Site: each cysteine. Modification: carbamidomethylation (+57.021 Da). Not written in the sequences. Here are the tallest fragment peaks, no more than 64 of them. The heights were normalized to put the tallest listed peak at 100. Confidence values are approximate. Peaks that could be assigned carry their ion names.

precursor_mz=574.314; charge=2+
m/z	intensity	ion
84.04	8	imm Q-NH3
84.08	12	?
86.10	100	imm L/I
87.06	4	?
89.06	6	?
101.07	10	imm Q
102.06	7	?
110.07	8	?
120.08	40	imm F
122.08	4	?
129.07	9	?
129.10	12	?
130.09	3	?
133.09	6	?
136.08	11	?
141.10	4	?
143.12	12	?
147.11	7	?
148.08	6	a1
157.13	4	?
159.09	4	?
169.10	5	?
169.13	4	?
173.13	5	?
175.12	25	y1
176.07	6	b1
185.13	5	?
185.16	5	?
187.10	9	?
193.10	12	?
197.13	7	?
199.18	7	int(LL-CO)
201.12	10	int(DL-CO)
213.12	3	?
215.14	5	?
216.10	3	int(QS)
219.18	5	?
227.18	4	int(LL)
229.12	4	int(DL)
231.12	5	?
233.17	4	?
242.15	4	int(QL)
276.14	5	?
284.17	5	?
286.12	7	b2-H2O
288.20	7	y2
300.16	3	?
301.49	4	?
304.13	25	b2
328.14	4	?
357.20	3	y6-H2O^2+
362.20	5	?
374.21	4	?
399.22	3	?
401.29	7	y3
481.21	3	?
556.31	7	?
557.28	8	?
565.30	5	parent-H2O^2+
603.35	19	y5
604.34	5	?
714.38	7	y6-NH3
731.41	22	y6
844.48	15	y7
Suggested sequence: [Formyl]-FQLQSDLLR
Probability correct: 0.90
Not ruled out: none
Modified residues: formylation on the N-terminus
Molecular formula: C51H82N14O16
Monoisotopic mass: 1146.6033 Da
Backbone bonds with an ion: 7 of 8
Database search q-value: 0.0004
Protein match: Galactose mutarotase (GALM, Q96C23)
Taxon: Homo sapiens

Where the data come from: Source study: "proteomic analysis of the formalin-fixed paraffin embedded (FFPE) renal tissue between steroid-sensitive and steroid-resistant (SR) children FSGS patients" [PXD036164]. Sample organism: Homo sapiens. Recorded for this sample: material: kidney biopsy, formalin-fixed paraffin-embedded; clinical group: focal segmental glomerulosclerosis (children). Proteolysis: trypsin. Run on Q Exactive HF, fragmented with HCD.